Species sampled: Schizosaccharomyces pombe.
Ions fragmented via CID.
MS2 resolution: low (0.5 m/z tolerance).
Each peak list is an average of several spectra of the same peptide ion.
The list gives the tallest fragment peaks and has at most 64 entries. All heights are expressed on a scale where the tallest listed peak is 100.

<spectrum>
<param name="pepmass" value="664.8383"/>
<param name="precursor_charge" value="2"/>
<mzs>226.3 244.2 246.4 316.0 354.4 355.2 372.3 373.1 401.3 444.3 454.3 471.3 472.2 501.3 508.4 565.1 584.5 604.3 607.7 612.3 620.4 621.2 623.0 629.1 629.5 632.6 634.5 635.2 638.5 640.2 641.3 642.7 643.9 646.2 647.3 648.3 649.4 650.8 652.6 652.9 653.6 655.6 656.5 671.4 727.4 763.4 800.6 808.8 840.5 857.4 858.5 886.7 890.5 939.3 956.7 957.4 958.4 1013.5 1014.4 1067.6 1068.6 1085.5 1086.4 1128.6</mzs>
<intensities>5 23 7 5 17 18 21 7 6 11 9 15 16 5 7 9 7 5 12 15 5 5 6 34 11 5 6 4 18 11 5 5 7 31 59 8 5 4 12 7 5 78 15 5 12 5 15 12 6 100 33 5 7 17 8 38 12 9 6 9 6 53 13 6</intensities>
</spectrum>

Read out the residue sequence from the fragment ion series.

The precursor's neutral mass is 1327.662 Da, given m/z 664.8383 and charge 2+.

From the C-terminus, the y series, with water plus one proton (19.018) as its origin:
y2 244.2: +225.2 = a gap, perhaps K/Q + P
y3 372.3: +128.1 = K/Q
y4 471.3: +99.0 = V
y5 584.5: +113.2 = L/I
y6 671.4: +86.9 = S
y7 800.6: +129.2 = E
y8 857.4: +56.8 = G
y9 956.7: +99.3 = V
y10 1013.5: +56.8 = G
y11 1128.6: +115.1 = D
Gap between the last y ion and the whole peptide (MH+): 200.1 = a gap, perhaps A + E, or C + P, or L/I + S, or T + V

b ions in order from the N-terminus, measured from a proton (1.007):
b 316.0: +315.0 = a gap, perhaps E + W
b 472.2: +156.2 = a gap, perhaps R, or G + V
b 957.4: +485.2 = an unassigned stretch
b 1085.5: +128.1 = K/Q
Difference between MH+ less water and the last b ion: 225.2 = a gap, perhaps K/Q + P

Partial sequence: (200.1 Da)DGVGESLV(K/Q)(225.2 Da). Each L may be isoleucine.

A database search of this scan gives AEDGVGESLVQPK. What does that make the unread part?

200.1: AE, 200.080 by calculation
225.2: PK, 225.148 by calculation
Its calculated mass is 1327.662 Da, and the precursor gives 1327.662.

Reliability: 0.99
What each peak is: 857.4 (y8); 655.6 (parent-H2O++); 1085.5 (b11); 957.4 (b10); 629.1 (y12++); 858.5 (y8 iso1); 244.2 (y2); 372.3 (y3); 355.2 (b4-H2O or y3-NH3); 939.3 (b10-H2O); 472.2 (b5); 471.3 (y4); 800.6 (y7); 1086.4 (b11 iso1); 727.4 (b8-H2O); 958.4 (b10 iso1); 640.2 (b7-H2O); 444.3 (a5); 1013.5 (y10); 565.1 (y11++); 1067.6 (b11-H2O); 454.3 (b5-H2O or y4-NH3); 956.7 (y9); 584.5 (y5); 1014.4 (y10 iso1); 1128.6 (y11); 641.3 (b7-H2O iso1); 316.0 (b3); 501.3 (a6); 226.3 (y2-H2O); 671.4 (y6)